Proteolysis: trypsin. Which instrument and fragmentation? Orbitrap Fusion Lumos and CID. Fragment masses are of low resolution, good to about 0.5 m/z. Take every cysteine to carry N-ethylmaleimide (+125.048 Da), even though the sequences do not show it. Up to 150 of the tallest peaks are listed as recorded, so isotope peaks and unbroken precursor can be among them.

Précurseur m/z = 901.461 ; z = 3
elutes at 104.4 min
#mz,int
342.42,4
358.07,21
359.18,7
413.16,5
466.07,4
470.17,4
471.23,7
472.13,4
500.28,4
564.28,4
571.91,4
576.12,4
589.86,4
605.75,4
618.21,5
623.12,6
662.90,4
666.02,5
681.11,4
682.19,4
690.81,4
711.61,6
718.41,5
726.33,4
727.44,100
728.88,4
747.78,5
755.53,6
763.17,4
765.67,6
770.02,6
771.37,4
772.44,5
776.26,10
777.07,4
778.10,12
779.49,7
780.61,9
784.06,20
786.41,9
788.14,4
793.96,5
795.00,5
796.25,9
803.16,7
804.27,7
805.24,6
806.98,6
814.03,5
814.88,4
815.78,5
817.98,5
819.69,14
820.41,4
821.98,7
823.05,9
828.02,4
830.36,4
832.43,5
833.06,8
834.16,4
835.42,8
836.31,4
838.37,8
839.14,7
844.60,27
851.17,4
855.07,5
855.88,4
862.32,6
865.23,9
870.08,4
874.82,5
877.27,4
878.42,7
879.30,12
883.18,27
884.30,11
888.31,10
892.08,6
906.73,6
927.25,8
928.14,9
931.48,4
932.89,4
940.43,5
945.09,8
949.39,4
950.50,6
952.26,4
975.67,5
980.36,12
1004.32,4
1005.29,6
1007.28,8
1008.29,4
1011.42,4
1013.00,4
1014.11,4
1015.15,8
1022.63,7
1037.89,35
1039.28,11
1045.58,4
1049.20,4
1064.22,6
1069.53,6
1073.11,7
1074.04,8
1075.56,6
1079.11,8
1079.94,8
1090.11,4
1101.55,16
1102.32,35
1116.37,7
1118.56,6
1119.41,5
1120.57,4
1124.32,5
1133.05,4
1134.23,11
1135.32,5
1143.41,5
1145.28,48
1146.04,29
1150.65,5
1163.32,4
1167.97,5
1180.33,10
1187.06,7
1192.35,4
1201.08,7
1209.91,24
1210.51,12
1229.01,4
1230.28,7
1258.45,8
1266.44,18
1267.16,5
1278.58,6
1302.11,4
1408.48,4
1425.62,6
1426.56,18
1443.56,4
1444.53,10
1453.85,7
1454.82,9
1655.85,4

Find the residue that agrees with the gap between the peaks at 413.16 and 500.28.
The separation is 87.12, consistent with serine (S) at residue mass 87.03.

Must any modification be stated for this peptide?
No.

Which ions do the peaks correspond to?
888.31 y(16)++ | 945.09 y(17)++ | 980.36 y(18)++ | 1037.89 y(19)++ | 1074.04 y(20)++ | 1102.32 y(21)++ | 1145.28 y(22)++ | 1209.91 y(23)++ | 1266.44 y(24)++ | 413.16 b(4)+ | 500.28 b(5)+ | 927.25 b(10)+ | 776.26 b(16)++ | 833.06 b(17)++ | 796.25 b(9)-H2O+ | 786.41 a(9)+

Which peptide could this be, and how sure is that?
VALESGADAIHPGYGLLSENLEFATK (high, 99%)